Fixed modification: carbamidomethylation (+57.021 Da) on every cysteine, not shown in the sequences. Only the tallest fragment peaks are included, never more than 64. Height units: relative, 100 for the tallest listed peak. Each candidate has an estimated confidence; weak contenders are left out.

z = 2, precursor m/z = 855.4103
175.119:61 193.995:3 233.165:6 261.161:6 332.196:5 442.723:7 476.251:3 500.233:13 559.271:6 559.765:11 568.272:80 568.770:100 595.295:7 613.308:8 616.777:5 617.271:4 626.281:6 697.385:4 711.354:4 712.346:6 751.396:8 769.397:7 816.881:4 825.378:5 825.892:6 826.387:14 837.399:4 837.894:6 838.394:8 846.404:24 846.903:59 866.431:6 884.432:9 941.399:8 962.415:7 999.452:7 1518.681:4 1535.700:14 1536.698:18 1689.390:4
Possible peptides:
  LFAQNHN[+0.9840]DRHSVDR: 0.95
Chemical formula: C71H108N26O24 | Precursor mass error: +1.8 ppm | Explained intensity: 74% | Bonds covered: 9 of 13 | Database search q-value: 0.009 | Observed mass: 1708.806 Da
Fragment annotation:
y1: 175.119
y4: 476.251
y5: 613.308
y6: 769.397
y7: 884.432
y7²⁺: 442.723
y8: 999.452
y8²⁺: 500.233
y9²⁺: 568.770
b2: 261.161
b3: 332.196
b6: 711.354
b7: 826.387
b8: 941.399
b13: 1535.700
y5-H2O: 595.295
y6-H2O: 751.396
y7-H2O: 866.431
y9-H2O²⁺: 559.765
y10-H2O²⁺: 616.777
y10-NH3²⁺: 617.271
b13-NH3: 1518.681
a2: 233.165
precursor-H2O²⁺: 846.404
precursor-NH3²⁺: 846.903
b13 13C: 1536.698

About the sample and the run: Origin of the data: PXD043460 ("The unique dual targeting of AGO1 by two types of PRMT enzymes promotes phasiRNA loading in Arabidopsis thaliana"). Species sampled: Arabidopsis thaliana. Sample conditions: extract: in-gel trypsin digest. The enzyme used for digestion was trypsin. Note that the instrument was Q Exactive.